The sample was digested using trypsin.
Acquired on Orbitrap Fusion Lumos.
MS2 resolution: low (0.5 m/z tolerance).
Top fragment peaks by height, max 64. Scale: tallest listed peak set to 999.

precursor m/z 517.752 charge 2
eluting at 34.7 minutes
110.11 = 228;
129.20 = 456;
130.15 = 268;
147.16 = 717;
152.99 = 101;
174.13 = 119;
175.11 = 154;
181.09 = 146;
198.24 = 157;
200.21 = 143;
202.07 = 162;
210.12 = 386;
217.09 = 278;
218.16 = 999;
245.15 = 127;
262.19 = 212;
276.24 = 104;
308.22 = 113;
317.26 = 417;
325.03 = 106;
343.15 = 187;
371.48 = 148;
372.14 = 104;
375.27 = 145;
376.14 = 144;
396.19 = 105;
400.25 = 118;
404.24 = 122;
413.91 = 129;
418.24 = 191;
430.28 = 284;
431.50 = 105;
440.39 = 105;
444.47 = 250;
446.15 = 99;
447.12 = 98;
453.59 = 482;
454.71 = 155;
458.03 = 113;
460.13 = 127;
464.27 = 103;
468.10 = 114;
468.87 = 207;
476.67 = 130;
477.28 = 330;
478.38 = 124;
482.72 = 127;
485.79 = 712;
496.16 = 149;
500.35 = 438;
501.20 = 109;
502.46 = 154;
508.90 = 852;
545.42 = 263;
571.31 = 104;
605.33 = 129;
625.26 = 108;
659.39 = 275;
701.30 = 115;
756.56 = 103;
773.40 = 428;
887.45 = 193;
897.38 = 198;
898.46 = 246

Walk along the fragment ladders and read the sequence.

The precursor's neutral mass is 1033.489 Da, given m/z 517.752 and charge 2+.

Take water plus a proton (19.018) as the start and read the y series from the C-terminus:
y1 147.16: +128.14 = K/Q
y2 218.16: +71.00 = A
y3 317.26: +99.10 = V
y4 430.28: +113.02 = L/I
y5 545.42: +115.14 = D
y6 659.39: +113.97 = N
y7 773.40: +114.01 = N
y8 887.45: +114.05 = N
Beyond the last y ion, up to the whole peptide (MH+): 147.05 = possibly F, or M(+15.99)

The b-ion series, read from the N-terminus, with a start of 1.007 (one proton):
b2 262.19: +261.18 = a gap (could be C(+57.02) + T, or F + N, or M(+15.99) + N, in either order)
b3 376.14: +113.95 = N
b5 605.33: +229.19 = a gap (could be D + N, or K/Q + T, in either order)

Reading, N- to C-terminus: [147.05]NNNDLVA(K/Q) (unresolved stretches are given as masses). Mass does not tell L from I, so L stands for either.

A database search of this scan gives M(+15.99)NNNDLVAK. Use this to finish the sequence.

147.05 = M(+15.99) (calculated 147.035)
Its calculated mass is 1033.486 Da, and the precursor gives 1033.489.

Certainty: 99%
Explained peaks: 129.20 (y1-H2O), 147.16 (y1), 218.16 (y2), 245.15 (b2-NH3), 262.19 (b2), 317.26 (y3), 376.14 (b3), 430.28 (y4), 444.47 (y8²⁺), 508.90 (precursor-H2O²⁺), 545.42 (y5), 605.33 (b5), 659.39 (y6), 701.30 (b6-NH3), 773.40 (y7), 887.45 (y8)